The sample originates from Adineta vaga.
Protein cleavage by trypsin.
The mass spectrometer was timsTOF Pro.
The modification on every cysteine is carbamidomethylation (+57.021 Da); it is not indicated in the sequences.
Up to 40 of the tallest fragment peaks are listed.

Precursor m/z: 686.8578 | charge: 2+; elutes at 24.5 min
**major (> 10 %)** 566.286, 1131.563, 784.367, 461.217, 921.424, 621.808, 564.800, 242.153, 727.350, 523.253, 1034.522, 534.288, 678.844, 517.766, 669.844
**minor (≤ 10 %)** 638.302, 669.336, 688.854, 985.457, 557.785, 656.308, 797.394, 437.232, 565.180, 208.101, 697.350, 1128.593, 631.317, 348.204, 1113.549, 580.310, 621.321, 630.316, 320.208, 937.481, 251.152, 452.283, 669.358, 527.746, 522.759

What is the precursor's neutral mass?
M = (m/z − 1.00728) × 2 = 1371.701 Da.

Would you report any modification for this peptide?
No reportable modification.

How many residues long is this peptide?
13 residues.

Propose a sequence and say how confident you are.
LQPLHGAGYTGMK [0.99]

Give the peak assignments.
242.153 → b2
251.152 → internal LH
348.204 → internal PLH
452.283 → b4
461.217 → y9++
517.766 → y10++
566.286 → y11++
621.808 → y12-NH3++
630.316 → y12++
638.302 → y6-H2O
656.308 → y6
727.350 → y7
784.367 → y8
921.424 → y9
937.481 → b9
1034.522 → y10
1113.549 → y11-H2O
1131.563 → y11

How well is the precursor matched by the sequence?
The calculated m/z is 686.8557, so the error is +3.0 ppm.

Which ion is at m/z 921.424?
It is y9 at m/z 921.424: the last 9 residues (HGAGYTGMK), charge 1+.

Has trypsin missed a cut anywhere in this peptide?
None.